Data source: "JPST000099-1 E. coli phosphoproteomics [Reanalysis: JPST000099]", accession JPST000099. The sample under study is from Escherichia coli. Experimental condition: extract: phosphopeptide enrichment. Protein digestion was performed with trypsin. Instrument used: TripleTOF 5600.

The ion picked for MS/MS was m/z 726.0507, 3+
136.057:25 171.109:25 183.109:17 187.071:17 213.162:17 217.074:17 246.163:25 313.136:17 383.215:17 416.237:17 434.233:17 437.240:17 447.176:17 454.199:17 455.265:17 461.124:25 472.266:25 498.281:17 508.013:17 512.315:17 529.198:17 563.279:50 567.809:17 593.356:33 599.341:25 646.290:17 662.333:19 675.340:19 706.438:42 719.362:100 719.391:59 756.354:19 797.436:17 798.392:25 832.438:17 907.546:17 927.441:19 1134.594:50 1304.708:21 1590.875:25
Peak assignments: 434.23 y4; 563.28 y5; 599.34 b6; 719.36 y7; 832.44 y8; 1134.59 y11
Best candidate: GIDTIVLC[Carbamidomethyl]GISTNIGVESTAR (probable)
Modified residues: carbamidomethylation on C8
Elemental formula: C91H158N26O33S
Calculated mass: 2175.1205 Da
Precursor error: +4.5 ppm
Share of listed intensity explained: 26%
Cleavages seen: 6 of 20
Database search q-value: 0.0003
Protein match: Uncharacterized isochorismatase family protein YecD (yecD, P0ADI8)
Location: 120-140